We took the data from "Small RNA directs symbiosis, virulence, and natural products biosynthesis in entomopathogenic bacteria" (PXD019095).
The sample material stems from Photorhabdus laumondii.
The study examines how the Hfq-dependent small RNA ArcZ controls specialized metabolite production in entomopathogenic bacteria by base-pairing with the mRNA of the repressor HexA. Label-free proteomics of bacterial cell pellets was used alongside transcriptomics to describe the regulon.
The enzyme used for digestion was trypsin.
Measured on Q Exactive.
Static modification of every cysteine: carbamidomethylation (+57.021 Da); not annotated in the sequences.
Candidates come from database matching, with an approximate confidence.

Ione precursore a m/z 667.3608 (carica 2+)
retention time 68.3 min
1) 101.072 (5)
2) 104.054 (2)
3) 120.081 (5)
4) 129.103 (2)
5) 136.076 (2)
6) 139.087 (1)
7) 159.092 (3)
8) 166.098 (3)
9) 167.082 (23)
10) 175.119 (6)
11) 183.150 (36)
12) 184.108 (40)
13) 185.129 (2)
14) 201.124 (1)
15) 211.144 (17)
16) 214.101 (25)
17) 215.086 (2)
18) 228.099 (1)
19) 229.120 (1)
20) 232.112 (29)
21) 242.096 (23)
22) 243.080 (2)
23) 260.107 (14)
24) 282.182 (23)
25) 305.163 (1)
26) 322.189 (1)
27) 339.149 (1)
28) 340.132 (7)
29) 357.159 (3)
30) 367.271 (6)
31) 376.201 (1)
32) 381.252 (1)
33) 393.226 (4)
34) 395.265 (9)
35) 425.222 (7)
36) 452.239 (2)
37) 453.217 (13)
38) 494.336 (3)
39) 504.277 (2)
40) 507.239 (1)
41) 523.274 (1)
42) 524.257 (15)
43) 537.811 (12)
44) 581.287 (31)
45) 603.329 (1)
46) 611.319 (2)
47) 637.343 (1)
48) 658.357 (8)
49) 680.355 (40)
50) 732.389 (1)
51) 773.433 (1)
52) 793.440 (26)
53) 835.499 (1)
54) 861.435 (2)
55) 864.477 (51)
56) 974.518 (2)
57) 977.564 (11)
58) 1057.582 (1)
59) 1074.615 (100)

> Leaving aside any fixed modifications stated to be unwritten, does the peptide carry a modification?
No reportable modification.

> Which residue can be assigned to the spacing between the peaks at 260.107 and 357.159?
The difference is 97.052, which corresponds to proline (P), residue mass 97.053.

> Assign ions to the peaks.
m/z 175.119: y1
m/z 322.189: y2
m/z 393.226: y3
m/z 581.287: y5
m/z 680.355: y6
m/z 793.440: y7
m/z 864.477: y8
m/z 977.564: y9
m/z 1074.615: y10
m/z 537.811: y10(2+)
m/z 603.329: y11(2+)
m/z 260.107: b2
m/z 357.159: b3
m/z 305.163: y2-NH3
m/z 376.201: y3-NH3
m/z 507.239: y4-NH3
m/z 1057.582: y10-NH3
m/z 242.096: b2-H2O
m/z 243.080: b2-NH3
m/z 339.149: b3-H2O
m/z 340.132: b3-NH3
m/z 453.217: b4-NH3
m/z 523.274: b5-H2O
m/z 637.343: b6-NH3
m/z 101.072: a1
m/z 232.112: a2
m/z 658.357: precursor-H2O(2+)
m/z 183.150: int PI-CO
m/z 185.129: int IA
m/z 211.144: int PI
m/z 282.182: int PIA
m/z 395.265: int PIAI
m/z 494.336: int PIAIV
m/z 104.054: immonium M
m/z 120.081: immonium F

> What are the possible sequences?
QMPIAIVGMAFR
Certainty: confident